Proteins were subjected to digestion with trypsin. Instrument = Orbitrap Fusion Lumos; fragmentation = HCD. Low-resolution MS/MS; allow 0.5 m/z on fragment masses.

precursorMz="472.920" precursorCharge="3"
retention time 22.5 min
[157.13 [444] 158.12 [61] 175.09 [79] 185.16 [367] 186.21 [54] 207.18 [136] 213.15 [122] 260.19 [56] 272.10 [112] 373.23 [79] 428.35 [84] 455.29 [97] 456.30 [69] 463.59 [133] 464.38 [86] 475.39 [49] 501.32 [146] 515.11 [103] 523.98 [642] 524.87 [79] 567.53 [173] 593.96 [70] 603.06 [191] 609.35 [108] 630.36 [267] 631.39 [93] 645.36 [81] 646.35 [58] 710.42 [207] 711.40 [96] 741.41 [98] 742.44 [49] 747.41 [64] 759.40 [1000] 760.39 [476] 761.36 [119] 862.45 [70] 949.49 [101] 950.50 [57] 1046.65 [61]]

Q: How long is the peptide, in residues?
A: Its length is 14 residues.

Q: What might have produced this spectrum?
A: VIASPSDTTNAGRK (prob. 99%)

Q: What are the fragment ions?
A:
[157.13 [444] [?] 158.12 [61] [?] 175.09 [79] [?] 185.16 [367] [a2] 186.21 [54] [?] 207.18 [136] [?] 213.15 [122] [b2] 260.19 [56] [?] 272.10 [112] [?] 373.23 [79] [?] 428.35 [84] [?] 455.29 [97] [?] 456.30 [69] [?] 463.59 [133] [?] 464.38 [86] [?] 475.39 [49] [y9++] 501.32 [146] [?] 515.11 [103] [?] 523.98 [642] [y10++] 524.87 [79] [?] 567.53 [173] [y11++] 593.96 [70] [y12-H2O++] 603.06 [191] [y12++] 609.35 [108] [?] 630.36 [267] [?] 631.39 [93] [?] 645.36 [81] [?] 646.35 [58] [?] 710.42 [207] [?] 711.40 [96] [?] 741.41 [98] [?] 742.44 [49] [?] 747.41 [64] [y7] 759.40 [1000] [?] 760.39 [476] [?] 761.36 [119] [?] 862.45 [70] [y8] 949.49 [101] [y9] 950.50 [57] [y9 isotope] 1046.65 [61] [y10]]

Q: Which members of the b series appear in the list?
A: b2.

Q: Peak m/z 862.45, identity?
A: At m/z 862.45: y8, corresponding to the last 8 residues (DTTNAGRK), charge 1+.